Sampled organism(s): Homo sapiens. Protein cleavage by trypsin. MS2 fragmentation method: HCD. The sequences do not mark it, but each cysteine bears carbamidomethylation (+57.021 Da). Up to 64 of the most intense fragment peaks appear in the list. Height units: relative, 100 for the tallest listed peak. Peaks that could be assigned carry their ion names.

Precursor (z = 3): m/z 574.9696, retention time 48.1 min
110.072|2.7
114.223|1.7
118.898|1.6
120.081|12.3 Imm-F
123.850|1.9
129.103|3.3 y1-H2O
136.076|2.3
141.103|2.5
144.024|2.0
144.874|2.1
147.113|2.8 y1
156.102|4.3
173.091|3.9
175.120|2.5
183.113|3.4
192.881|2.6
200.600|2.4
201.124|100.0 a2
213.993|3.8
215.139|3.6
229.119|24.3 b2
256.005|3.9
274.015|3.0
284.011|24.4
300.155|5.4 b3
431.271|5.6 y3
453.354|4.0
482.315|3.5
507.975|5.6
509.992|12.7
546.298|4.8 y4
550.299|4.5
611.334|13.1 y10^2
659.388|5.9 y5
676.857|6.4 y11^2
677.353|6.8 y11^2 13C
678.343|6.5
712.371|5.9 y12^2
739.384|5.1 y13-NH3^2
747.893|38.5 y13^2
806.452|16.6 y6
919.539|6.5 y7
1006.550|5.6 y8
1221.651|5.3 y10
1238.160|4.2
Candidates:
1) DIAAMTNSLFIDRQK 99%
PTMs: none; Monoisotopic mass: 1721.8771 Da; Share of listed intensity explained: 70%; Residues whose order the peaks leave open: D1-I2, T6-N7, R13-Q14